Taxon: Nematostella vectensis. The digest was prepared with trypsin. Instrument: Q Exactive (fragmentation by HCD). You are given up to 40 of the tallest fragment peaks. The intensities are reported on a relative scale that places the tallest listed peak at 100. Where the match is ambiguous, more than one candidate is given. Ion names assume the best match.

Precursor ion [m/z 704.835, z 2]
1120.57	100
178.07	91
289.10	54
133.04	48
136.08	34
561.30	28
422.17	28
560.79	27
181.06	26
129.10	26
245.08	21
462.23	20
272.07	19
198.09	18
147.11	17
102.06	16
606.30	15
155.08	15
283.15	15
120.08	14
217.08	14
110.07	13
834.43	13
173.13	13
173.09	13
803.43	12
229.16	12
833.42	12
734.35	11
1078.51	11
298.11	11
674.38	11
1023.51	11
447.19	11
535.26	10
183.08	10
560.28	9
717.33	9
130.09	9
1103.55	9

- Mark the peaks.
  y11 1120.57
b2 289.10
a1 133.04
imm. Y 136.08
y6 561.30
y11++ 560.79
y1-H2O 129.10
y5 462.23
b2-NH3 272.07
y1 147.11
imm. E 102.06
int(PG) 155.08
y8 803.43
y7 674.38
y10 1023.51
int(PGYE) 447.19
int(PGYEI) 560.28
y1-NH3 130.09

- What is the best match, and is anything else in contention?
  C(cam)QPGYEIVSNGGK
Posterior probability: 0.99

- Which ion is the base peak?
  The m/z 1120.57 peak is y11, meaning the last 11 residues (PGYEIVSNGGK), charge 1+.

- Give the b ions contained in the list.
  b2.